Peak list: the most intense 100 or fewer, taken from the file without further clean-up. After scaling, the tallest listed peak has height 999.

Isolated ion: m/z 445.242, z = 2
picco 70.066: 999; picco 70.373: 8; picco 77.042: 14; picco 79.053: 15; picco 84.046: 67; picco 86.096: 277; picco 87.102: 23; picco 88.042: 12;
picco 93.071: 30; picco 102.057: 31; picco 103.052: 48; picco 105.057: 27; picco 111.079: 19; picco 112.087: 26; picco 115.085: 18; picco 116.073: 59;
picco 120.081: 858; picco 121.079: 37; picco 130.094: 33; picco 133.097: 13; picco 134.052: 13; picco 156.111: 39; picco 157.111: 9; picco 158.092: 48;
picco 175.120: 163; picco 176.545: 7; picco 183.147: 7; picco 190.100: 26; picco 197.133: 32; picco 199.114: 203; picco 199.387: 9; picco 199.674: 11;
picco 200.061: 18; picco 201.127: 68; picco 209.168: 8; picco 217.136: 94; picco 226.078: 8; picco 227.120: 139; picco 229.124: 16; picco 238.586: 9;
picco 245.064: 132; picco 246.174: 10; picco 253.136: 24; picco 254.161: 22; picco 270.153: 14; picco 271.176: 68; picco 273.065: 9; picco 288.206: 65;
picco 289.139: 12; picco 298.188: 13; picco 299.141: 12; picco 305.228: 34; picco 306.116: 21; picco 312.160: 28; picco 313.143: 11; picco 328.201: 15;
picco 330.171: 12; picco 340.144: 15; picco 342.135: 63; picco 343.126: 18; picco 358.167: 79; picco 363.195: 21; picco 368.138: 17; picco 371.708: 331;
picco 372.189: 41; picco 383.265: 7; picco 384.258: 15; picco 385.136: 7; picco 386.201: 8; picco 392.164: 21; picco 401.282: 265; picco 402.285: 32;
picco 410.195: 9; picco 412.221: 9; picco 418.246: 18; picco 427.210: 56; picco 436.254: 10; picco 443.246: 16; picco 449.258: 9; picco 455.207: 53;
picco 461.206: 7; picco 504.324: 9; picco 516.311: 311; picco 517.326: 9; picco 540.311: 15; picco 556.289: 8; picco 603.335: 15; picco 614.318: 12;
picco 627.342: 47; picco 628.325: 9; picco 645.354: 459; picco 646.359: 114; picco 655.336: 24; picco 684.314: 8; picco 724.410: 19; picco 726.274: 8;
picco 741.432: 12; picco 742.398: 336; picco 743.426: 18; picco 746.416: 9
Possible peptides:
- FPEDILR | 99%
PTMs: none; Formula: C41H64N10O12; Share of listed intensity explained: 74%; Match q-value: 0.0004; Source protein: MICOS complex subunit MIC60 (408548, A0A7M7LQI1); Protein positions: 611-617; Observed mass: 888.469 Da; Termini: one end was not made by the enzyme; Order taken from the database: none
Peak labels: {"70.066": "immonium P", "120.081": "immonium F", "645.354": "y5", "742.398": "y6", "371.708": "y6^2+", "516.311": "y4", "86.096": "immonium L/I", "401.282": "y3", "175.120": "y1", "227.120": "b2-18", "646.359": "y5 iso1", "217.136": "a2", "271.176": "y2-17", "84.046": "immonium E-18", "288.206": "y2", "455.207": "PEDI internal", "158.092": "y1-17", "627.342": "y5-18", "402.285": "y3 iso1", "102.057": "immonium E", "112.087": "immonium R-17", "87.102": "immonium L/I iso1", "363.195": "y6-17^2+", "724.410": "y6-18", "384.258": "y3-17", "436.254": "precursor-18^2+", "157.111": "y1-18", "628.325": "y5-17"}

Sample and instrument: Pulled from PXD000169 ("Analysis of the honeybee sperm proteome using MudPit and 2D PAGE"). The material is from Apis mellifera. Sample conditions: material: sperm; time: adult male, 2-3 weeks after emergence; method: MudPIT, strong cation exchange then C18, Agilent QTOF. The proteins were cleaved with trypsin.